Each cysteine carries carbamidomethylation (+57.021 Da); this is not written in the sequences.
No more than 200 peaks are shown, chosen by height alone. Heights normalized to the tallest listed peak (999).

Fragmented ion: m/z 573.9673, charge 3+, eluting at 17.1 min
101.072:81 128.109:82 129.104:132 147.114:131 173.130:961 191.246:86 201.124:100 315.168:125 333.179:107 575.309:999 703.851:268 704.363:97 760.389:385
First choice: TVINETTTRNNSLEK
Estimated confidence: 90%
Lower-ranked matches: -
Chemical formula: C70H122N22O28
Error: +0.1 ppm
Explained intensity: 62%
Cleavages seen: 4 of 14
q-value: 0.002
Source protein: Structural maintenance of chromosomes protein 4 (Smc4, Q8CG47)
Protein positions: 435-449
Protein's organism: Mus musculus
Observed mass: 1718.880 Da
Stretches of unproven order: T1-V2, N4-R9, N10-E14
Peak labels:
| m/z | ion |
|---|---|
| 147.114 | y1 |
| 704.363 | y6 |
| 703.851 | y12++ |
| 760.389 | y13++ |
| 201.124 | b2 |
| 129.104 | y1-H2O |
| 173.130 | a2 |
| 315.168 | int(NSL) |

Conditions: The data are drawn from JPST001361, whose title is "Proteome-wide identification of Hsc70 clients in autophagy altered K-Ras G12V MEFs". Derived from Mus musculus. Sample conditions: strain: mouse embryonic fibroblasts, K-Ras G12V; material: cells; extract: Hsc70 co-immunoprecipitation. Protease: trypsin. The experiment used Q Exactive as its mass spectrometer.